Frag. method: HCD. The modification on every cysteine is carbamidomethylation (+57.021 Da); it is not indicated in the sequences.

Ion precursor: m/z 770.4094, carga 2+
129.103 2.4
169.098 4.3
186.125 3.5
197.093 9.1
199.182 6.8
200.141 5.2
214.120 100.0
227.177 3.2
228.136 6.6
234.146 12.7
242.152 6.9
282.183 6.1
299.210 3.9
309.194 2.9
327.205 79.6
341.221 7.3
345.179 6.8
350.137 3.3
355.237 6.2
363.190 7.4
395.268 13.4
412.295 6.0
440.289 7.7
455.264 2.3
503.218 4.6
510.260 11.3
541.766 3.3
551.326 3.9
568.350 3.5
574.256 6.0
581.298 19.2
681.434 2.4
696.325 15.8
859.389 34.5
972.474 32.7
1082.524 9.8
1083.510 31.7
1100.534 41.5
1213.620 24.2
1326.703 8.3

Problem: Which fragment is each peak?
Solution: 234.15 y2 | 363.19 y3 | 510.26 y4 | 581.30 y5 | 696.33 y6 | 859.39 y7 | 972.47 y8 | 1100.53 y9 | 1213.62 y10 | 1326.70 y11 | 214.12 b2 | 327.21 b3 | 440.29 b4 | 568.35 b5 | 681.43 b6 | 129.10 y1-H2O | 345.18 y3-H2O | 1082.52 y9-H2O | 1083.51 y9-NH3 | 541.77 y9-H2O(2+) | 197.09 b2-NH3 | 309.19 b3-H2O | 551.33 b5-NH3 | 186.13 a2 | 299.21 a3 | 412.30 a4 | 199.18 internal LI-CO | 200.14 internal NL-CO | 227.18 internal LI | 228.14 internal NL | 242.15 internal IQ | 341.22 internal NLI | 350.14 internal YDA | 355.24 internal LIQ

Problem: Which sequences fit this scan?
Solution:
  VNLIQLYDAFESK, high

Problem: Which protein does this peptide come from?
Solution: Myosin light chain kinase 3 (MYLK3, Q32MK0), residues 570 to 582.